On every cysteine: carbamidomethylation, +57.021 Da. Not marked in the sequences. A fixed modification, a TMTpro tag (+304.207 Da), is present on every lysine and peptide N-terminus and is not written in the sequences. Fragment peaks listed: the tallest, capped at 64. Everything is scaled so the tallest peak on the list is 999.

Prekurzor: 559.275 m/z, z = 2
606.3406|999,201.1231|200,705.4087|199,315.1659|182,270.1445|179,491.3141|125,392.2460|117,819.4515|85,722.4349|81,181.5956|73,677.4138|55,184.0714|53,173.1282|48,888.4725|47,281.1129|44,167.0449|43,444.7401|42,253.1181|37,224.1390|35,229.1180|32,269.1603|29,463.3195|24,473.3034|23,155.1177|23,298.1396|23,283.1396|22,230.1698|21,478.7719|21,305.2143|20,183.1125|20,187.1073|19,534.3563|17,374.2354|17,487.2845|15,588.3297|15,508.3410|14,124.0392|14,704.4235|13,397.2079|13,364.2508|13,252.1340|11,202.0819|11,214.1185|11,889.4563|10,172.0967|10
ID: SVDVNS[Phospho]L - 0.99
Mods: phosphorylation on S6
Molecular formula: C38[13C]7H78N9[15N]2O19P
Backbone bonds with an ion: 5 of 6
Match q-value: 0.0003
Taxon: Mus musculus
Observed mass: 1116.535 Da
Order taken from the database: S6-L7
Assignments:
| m/z | ion |
|---|---|
| 201.1231 | y2-H3PO4 |
| 214.1185 | internal VN |
| 305.2143 | cleaved tag |
| 315.1659 | y3-H3PO4 |
| 364.2508 | a1 |
| 392.2460 | b1 |
| 463.3195 | a2 |
| 473.3034 | b2-H2O |
| 491.3141 | b2 |
| 588.3297 | b3-H2O |
| 606.3406 | b3 |
| 677.4138 | a4 |
| 705.4087 | b4 |
| 819.4515 | b5 |
| 888.4725 | b6-H3PO4 |

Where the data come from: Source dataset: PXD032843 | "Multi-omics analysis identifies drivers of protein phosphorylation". The specimen is from Mus musculus. The sample: strain: Collaborative Cross strains (mixed in multiplex); material: heart; treatment: fasted 6 hours; extract: Fe-NTA phosphopeptide enrichment; multiplexed samples: male and female mice of 58 Collaborative Cross strains plus pooled reference. Cleavage enzyme: trypsin. How were the ions fragmented? By HCD.